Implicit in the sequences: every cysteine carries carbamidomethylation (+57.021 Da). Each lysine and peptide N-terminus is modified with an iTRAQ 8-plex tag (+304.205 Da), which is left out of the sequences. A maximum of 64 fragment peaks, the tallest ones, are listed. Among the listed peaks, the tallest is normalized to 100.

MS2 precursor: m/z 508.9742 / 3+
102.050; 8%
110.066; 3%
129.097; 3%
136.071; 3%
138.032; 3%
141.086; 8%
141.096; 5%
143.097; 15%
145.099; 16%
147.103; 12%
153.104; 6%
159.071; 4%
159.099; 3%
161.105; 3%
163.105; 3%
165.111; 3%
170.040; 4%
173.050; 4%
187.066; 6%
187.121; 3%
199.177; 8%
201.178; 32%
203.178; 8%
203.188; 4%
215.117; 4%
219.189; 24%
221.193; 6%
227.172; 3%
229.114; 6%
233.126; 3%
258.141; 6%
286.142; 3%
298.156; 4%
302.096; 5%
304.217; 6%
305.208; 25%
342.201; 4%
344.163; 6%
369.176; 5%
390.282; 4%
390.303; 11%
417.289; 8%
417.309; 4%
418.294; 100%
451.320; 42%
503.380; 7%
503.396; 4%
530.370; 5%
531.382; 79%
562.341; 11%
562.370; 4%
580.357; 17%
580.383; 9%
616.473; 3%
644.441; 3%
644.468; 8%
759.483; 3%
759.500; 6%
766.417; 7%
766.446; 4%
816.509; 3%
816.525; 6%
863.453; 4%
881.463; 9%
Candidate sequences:
#1 ILIDGEEK (0.99)
PTMs: only the fixed ones
Error: -0.8 ppm
Matched intensity: 49%
Assignments:
| m/z | ion |
|---|---|
| 451.320 | y1 |
| 580.357 | y2 |
| 766.417 | y4 |
| 881.463 | y5 |
| 418.294 | b1 |
| 531.382 | b2 |
| 644.468 | b3 |
| 759.500 | b4 |
| 816.509 | b5 |
| 562.341 | y2-18 |
| 863.453 | y5-18 |
| 390.303 | a1 |
| 503.380 | a2 |
| 616.473 | a3 |
| 286.142 | int(IDG) |
| 342.201 | int(LID) |

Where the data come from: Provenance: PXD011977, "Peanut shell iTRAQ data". The material is from Arachis hypogaea. Sample conditions: run type: fraction series; material: shell; extract: high-pH reversed-phase peptide fraction; itraq channels: mixed treatment conditions. Proteolytic enzyme: trypsin. Acquired on TripleTOF 5600.